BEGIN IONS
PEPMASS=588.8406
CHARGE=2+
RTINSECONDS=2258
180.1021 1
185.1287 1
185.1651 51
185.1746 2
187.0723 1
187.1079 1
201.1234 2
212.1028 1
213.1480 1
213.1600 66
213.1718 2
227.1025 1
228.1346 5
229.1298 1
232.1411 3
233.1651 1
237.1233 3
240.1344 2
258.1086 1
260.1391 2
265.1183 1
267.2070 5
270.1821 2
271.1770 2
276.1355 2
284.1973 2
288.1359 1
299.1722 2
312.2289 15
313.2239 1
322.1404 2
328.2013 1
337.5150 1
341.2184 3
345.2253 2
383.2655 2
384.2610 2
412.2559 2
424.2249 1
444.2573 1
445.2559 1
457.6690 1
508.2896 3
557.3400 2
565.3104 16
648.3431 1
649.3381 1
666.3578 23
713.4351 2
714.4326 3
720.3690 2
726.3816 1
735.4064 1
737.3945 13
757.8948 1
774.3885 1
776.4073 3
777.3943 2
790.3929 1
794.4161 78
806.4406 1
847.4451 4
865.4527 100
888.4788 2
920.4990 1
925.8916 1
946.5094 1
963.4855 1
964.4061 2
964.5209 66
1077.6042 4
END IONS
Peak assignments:
ion	m/z
y2 +GR	232.14
y3 +L	345.23
y4 +Y	508.29
y5 +G	565.31
y6 +T	666.36
y7 +A	737.39
y8 +G	794.42
y9 +A	865.45
y10 +V	964.52
y11 +L	1077.60
b2 +VL	213.16
b3 +V	312.23
b4 +A	383.27
y3-NH3	328.20
y6-H2O	648.34
y7-NH3	720.37
y8-H2O	776.41
y8-NH3	777.39
y9-H2O	847.45
y9-H2O 2+	424.22
y10-H2O	946.51
a2	185.17
int VAG	228.13
int LVA	284.20
int VAGA	299.17
int TGY	322.14
int LVAG	341.22
Assignment: VLVAGATGYLGR - secure
Modified residues: none | Molecular formula: C53H89N15O15 | Theoretical neutral mass: 1175.6663 Da | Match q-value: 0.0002 | Neutral mass: 1175.667 Da

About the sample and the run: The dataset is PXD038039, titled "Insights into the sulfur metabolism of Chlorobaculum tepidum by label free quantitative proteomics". Sample source (organism): Chlorobaculum tepidum TLS. Recorded for this sample: material: extracellular sulfur globules; time: 40 hours post incubation. The peptides come from proteins digested with trypsin. Spectra were acquired by HCD fragmentation.